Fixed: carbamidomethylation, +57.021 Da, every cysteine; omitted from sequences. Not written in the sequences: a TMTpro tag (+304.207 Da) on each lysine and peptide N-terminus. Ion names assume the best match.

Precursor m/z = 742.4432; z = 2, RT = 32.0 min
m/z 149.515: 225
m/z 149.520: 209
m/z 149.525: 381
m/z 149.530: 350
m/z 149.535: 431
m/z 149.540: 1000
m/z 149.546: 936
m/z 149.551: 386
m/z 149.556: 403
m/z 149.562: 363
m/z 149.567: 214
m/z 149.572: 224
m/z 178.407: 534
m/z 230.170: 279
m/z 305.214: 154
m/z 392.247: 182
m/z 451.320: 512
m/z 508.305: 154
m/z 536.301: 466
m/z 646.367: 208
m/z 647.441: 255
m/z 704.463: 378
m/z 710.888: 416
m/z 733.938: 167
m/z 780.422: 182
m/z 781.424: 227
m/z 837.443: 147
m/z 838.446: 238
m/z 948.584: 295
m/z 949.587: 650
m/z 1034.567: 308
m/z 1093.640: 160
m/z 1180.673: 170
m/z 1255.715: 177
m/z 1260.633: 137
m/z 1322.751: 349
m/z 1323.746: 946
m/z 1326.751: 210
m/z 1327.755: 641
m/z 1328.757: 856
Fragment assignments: 451.320 [y1] | 647.441 [y3] | 704.463 [y4] | 948.584 [y6] | 392.247 [b1] | 536.301 [b3] | 780.422 [b5] | 837.443 [b6] | 508.305 [a3] | 305.214 [cleaved tag]
Assignment: SGSPFGPVK 99%
Modifications: only the fixed ones
Elemental formula: C56[13C]14H112N12[15N]4O18
Monoisotopic mass: 1482.8692 Da
Mass error: +1.8 ppm
Taxon: Homo sapiens
Observed mass: 1482.872 Da
Specificity: one end was not made by the enzyme

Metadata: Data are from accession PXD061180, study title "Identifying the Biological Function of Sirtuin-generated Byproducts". The origin of the sample is Homo sapiens. Sample conditions: strain: HCT116; material: cell lysate; extract: soluble fraction after 48-58 °C heat gradient; multiplexed treatments: water control, O-acetyl-ADP-ribose, ADP-ribose, nicotinamide, NAD, AMP (1 mM each). The digestion used trypsin. Note that the data were acquired on Orbitrap Fusion Lumos with HCD fragmentation.